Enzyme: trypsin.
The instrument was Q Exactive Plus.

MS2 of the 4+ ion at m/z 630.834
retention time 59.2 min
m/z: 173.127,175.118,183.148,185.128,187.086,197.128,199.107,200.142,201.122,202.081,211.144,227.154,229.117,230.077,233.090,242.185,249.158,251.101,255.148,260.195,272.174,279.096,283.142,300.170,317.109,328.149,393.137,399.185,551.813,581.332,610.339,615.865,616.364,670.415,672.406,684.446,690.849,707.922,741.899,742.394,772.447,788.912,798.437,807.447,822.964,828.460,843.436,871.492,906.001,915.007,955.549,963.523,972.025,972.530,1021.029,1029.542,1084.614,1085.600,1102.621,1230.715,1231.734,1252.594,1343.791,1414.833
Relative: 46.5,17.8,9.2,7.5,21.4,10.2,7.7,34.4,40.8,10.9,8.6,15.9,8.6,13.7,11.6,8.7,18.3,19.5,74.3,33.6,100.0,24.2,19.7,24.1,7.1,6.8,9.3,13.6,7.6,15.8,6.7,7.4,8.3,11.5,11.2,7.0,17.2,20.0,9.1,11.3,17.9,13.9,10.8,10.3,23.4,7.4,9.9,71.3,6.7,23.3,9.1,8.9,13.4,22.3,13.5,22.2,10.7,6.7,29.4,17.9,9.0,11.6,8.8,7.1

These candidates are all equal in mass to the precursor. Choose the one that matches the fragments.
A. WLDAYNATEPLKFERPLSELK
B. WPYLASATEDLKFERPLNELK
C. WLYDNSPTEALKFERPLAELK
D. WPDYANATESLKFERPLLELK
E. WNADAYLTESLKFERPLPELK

Pick C, WLYDNSPTEALKFERPLAELK. Matched b and y fragment ions: 2 for A, 2 for B, 20 for C, 1 for D and 1 for E.

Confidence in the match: 99%
Labelled peaks: 260.195 y2, 670.415 y6, 955.549 y8, 1102.621 y9, 551.813 y9^2, 1230.715 y10, 615.865 y10^2, 1343.791 y11, 672.406 y11^2, 1414.833 y12, 707.922 y12^2, 772.447 y13^2, 822.964 y14^2, 871.492 y15^2, 581.332 y15^3, 915.007 y16^2, 610.339 y16^3, 972.025 y17^2, 1029.542 y18^2, 300.170 b2, 242.185 y2-H2O, 1084.614 y9-H2O, 1085.600 y9-NH3, 906.001 y16-H2O^2, 963.523 y17-NH3^2, 1021.029 y18-NH3^2, 272.174 a2, 183.148 internal PL-CO, 185.128 internal AL, 199.107 internal PT, 202.081 internal NS, 211.144 internal PL, 230.077 internal DN, 251.101 internal YD-CO, 279.096 internal YD, 317.109 internal DNS, 328.149 internal PTE, 393.137 internal YDN, 399.185 internal PTEA, 616.364 y10^2 M+1, 972.530 y17^2 M+1